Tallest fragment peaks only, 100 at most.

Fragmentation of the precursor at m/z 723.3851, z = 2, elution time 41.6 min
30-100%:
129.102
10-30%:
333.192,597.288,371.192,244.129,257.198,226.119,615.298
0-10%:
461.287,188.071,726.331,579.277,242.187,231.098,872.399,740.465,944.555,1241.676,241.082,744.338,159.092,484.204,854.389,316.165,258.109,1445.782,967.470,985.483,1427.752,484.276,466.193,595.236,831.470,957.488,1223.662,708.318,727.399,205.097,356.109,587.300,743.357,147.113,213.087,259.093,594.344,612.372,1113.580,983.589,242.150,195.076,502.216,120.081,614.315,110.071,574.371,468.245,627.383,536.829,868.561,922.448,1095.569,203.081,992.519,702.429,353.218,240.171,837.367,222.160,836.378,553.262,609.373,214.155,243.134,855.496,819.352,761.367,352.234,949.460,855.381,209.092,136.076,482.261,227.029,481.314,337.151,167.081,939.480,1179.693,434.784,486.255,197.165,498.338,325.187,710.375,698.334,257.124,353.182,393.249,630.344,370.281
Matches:
1. EEDKLEQIKKW [99%]
Modifications: none | Calculated monoisotopic mass: 1444.7562 Da | Precursor error: -0.4 ppm | Share of listed intensity explained: 41% | Observed mass: 1444.756 Da
Fragment annotation:
159.092 Imm-W
205.097 y1
231.098 a2
241.082 b2-H2O
259.093 b2
316.165 y2-NH3
333.192 y2
353.182 int(LEQ-H2O)
356.109 b3-H2O
370.281 int(IKK)
371.192 int(LEQ)
461.287 y3
484.204 b4-H2O
484.276 int(LEQI)
486.255 int(EDKL)
498.338 int(QIKK)
502.216 b4
536.829 y8^2
574.371 y4
587.300 a5
594.344 y9^2
597.288 b5-H2O
615.298 b5
702.429 y5
726.331 b6-H2O
744.338 b6
831.470 y6
854.389 b7-H2O
855.381 b7-NH3
872.399 b7
944.555 y7
957.488 a8
967.470 b8-H2O
985.483 b8
1095.569 b9-H2O
1113.580 b9
1223.662 b10-H2O
1241.676 b10

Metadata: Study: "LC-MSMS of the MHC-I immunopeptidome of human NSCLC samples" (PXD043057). Organism(s): Homo sapiens. Conditions of this sample: material: lung tumor tissue; clinical group: non-small cell lung carcinoma; extract: MHC class I immunoprecipitation (W6/32), eluted peptides. The workflow contained no protease digestion step. Measurements were performed with orbitrap as the instrument.